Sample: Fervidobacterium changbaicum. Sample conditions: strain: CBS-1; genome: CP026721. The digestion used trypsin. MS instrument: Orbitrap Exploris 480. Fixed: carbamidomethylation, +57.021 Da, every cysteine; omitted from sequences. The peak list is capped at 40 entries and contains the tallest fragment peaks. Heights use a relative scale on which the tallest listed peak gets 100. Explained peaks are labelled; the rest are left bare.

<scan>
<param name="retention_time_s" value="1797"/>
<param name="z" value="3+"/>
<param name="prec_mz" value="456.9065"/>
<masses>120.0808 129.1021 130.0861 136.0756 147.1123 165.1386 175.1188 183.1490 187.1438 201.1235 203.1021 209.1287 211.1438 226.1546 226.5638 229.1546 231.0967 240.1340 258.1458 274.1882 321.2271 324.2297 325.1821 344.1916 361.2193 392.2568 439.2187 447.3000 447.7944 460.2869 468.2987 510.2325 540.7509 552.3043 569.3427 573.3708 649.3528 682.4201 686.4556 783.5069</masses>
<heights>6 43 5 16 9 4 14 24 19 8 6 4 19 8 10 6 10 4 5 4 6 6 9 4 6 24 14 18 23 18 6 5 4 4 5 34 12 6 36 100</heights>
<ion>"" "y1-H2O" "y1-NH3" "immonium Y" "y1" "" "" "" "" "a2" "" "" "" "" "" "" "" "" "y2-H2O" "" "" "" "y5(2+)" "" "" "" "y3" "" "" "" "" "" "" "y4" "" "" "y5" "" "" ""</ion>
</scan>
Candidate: VEKEYAPIYEK [45%]; VEKEYAPLYEK [45%]
Precursor neutral mass: 1367.698 Da
Probable co-eluting peptide: KPLLVSVR (2+, m/z 456.31): y1 175.1188, b2 226.1546, y2 274.1882, y3 361.2193, y4 460.2869, y5 573.3708, y6 686.4556, y7 783.5069